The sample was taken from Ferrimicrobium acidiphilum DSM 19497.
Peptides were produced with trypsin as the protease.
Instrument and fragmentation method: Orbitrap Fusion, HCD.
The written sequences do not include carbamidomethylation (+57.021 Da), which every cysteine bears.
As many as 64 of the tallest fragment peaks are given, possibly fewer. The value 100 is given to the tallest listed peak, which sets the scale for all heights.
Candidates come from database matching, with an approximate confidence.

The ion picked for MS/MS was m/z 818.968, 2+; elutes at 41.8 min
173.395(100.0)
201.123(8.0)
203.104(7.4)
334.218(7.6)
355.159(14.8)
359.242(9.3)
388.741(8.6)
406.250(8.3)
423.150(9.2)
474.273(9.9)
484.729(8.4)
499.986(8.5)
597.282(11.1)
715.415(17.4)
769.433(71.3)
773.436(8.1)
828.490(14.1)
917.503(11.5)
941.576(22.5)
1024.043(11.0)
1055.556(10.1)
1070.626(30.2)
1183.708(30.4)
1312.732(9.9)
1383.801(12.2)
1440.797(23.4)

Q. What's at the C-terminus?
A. Arginine, i.e. R.

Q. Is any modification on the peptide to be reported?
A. The answer is no.

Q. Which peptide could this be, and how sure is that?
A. VPGAELELLQIDLAR [99%]

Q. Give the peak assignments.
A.
359.242: y(3)
474.273: y(4)
715.415: y(6)
828.490: y(7)
941.576: y(8)
1070.626: y(9)
1183.708: y(10)
1312.732: y(11)
1383.801: y(12)
1440.797: y(13)
769.433: y(14)++
355.159: internal PGAE

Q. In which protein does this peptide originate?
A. 3-oxoacyl-[acyl-carrier-protein] reductase FabG (fabG5, A0A0D8FTR4), residues 56 to 70.

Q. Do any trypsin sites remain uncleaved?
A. None were missed.